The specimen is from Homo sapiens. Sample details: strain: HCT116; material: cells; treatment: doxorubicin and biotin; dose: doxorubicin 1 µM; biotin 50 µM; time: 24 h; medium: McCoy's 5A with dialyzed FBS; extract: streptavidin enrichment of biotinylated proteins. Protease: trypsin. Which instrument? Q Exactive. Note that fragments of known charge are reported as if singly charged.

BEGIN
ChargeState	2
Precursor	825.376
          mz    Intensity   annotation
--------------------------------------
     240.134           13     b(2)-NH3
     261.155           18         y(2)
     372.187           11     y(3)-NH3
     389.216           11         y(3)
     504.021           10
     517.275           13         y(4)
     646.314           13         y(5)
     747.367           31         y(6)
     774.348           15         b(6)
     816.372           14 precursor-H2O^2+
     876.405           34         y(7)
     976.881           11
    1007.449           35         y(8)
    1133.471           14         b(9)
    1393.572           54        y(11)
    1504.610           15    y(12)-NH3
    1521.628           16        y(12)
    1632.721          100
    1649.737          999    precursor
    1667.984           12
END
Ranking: {"KQEEQMETEQQNK": "99%"}
PTMs: none | Chemical formula: C65H108N20O28S | Calculated mass: 1648.7363 Da | Matched intensity: 91% | Organism: Homo sapiens | Residues whose order the peaks leave open: E3-Q5, N12-K13